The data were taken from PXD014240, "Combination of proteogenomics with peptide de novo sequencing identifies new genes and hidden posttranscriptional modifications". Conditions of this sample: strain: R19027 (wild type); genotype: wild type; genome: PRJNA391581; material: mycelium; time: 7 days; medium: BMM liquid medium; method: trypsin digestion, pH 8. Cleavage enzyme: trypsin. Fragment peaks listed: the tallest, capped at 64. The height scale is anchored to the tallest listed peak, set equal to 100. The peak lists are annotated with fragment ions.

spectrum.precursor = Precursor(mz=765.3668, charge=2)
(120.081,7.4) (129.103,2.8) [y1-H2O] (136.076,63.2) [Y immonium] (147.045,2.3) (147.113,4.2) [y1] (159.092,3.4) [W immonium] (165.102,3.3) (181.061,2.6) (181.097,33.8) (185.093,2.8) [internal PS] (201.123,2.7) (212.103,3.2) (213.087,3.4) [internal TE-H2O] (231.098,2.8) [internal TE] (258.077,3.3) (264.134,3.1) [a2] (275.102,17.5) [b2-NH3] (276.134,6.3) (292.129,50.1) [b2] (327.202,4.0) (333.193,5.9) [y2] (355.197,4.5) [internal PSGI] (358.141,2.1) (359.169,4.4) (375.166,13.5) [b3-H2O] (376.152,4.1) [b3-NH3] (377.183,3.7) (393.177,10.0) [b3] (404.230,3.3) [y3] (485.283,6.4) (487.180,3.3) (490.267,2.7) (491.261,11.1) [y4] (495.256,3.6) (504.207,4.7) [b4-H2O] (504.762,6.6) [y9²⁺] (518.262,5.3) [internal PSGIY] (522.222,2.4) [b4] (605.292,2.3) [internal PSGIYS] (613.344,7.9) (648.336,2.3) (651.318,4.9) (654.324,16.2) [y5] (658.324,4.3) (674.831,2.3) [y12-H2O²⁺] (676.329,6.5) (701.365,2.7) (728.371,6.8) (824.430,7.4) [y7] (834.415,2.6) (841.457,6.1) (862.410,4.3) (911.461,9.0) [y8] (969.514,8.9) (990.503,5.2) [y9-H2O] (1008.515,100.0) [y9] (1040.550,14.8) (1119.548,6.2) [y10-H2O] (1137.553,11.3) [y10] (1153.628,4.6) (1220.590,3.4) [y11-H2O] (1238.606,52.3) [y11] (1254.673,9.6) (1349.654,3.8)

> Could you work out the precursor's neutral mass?
Evaluating 2 × (m/z − 1.00728) gives 1528.719 Da.

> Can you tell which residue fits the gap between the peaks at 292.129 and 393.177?
The gap comes to 101.048. The residue that fits is threonine (T), residue mass 101.048.

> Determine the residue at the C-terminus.
Lysine, symbol K.

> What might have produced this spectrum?
  YQTEPSGIYSAWK [99%]

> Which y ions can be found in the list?
y1, y2, y3, y4, y5, y7, y8, y9, y10 and y11.